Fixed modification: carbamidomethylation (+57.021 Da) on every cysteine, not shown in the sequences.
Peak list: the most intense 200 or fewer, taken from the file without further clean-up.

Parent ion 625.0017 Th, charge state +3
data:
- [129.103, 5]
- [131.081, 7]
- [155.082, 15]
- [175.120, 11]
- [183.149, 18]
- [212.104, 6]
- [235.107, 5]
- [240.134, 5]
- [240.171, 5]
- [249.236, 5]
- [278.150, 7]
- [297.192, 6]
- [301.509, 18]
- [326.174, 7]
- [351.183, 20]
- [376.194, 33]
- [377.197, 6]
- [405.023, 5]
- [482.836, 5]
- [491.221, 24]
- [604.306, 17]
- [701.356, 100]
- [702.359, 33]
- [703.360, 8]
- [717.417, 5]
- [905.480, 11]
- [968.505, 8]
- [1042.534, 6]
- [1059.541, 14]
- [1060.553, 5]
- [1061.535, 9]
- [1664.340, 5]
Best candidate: KATLTTTMGPGIPLDSNR
Est. probability: 0.90
Calculated mass: 1871.9775 Da
Bonds covered: 8 of 17
Protein match: Large ribosomal subunit protein uL1 (rplA, A0ABY6I9X2)
Order not shown by the fragments: K1-T7, M8-G9, P10-G11, S16-N17
Identified fragments:
- 701.356: y_6
- 376.194: y_3
- 702.359: y_6 iso1
- 491.221: y_4
- 351.183: y_6++
- 604.306: y_5
- 155.082: internal GP
- 1059.541: b_11
- 905.480: b_9
- 175.120: y_1
- 703.360: y_6 iso2
- 968.505: y_9
- 326.174: internal PLD
- 212.104: internal GPG
- 377.197: y_3 iso1
- 1042.534: b_11-NH3
- 1060.553: b_11 iso1
- 717.417: b_7

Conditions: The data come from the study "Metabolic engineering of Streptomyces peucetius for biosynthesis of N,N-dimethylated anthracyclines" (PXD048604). Organism: Streptomyces peucetius subsp. caesius. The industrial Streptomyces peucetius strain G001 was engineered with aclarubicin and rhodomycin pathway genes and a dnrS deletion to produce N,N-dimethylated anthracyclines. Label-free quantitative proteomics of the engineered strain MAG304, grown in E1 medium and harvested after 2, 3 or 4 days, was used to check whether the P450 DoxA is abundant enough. Cleaved with trypsin. Run on Q Exactive HF, fragmented with HCD.